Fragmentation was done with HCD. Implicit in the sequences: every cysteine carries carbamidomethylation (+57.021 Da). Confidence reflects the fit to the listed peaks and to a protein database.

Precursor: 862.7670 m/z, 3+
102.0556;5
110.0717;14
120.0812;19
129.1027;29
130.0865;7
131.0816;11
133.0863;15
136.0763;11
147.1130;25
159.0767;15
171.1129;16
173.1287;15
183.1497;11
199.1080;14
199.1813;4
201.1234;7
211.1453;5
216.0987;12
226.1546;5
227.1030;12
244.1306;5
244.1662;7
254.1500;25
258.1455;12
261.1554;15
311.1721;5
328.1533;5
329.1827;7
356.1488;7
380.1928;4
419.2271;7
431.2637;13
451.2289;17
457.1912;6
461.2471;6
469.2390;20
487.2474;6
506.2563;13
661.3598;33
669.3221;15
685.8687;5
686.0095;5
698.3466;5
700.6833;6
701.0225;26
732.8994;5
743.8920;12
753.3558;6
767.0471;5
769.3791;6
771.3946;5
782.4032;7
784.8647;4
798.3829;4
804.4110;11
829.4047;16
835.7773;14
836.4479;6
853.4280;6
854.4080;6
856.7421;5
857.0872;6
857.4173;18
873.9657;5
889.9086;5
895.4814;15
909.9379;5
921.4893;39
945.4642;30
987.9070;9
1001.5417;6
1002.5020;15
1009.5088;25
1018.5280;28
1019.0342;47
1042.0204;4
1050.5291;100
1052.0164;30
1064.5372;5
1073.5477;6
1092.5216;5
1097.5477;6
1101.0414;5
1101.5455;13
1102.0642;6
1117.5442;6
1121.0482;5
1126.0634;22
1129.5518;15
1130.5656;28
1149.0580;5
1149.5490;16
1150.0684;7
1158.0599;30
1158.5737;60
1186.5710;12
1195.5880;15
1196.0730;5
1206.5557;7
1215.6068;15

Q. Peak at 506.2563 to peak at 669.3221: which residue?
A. The match is tyrosine (Y): gap 163.0658, residue mass 163.0633.

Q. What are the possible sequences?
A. ASLGGTPLYM(ox)DRQGIDILYSGSQK
P(correct): 0.99
Close rivals: -

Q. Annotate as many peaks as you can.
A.
129.1027 → y1-18
130.0865 → y1-17
131.0816 → a2
136.0763 → imm. Y
147.1130 → y1
159.0767 → b2
216.0987 → GGT internal
244.1662 → a3
254.1500 → b3-18
258.1455 → y2-17
311.1721 → b4-18
329.1827 → b4
419.2271 → y4
469.2390 → b6-18
487.2474 → b6
506.2563 → y5
669.3221 → y6
732.8994 → y13^2+
782.4032 → y7
857.0872 → precursor-17^3+
857.4173 → precursor-17^3+ isotope
895.4814 → y8
945.4642 → y16^2+
1018.5280 → y18-64^2+
1019.0342 → y18-64^2+ isotope
1042.0204 → y18-17^2+
1050.5291 → y18^2+
1092.5216 → y19-17^2+
1101.0414 → y19^2+
1101.5455 → y19^2+ isotope
1121.0482 → y20-17^2+
1129.5518 → y20^2+
1149.0580 → y21-18^2+
1149.5490 → y21-17^2+
1158.0599 → y21^2+

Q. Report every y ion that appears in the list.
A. y1, y4, y5, y6, y7, y8, y13, y16, y18, y19, y20 and y21.

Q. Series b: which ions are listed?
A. b2, b4 and b6.

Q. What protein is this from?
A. Alanine--glyoxylate aminotransferase (AGXT, P21549), residues 186 to 209.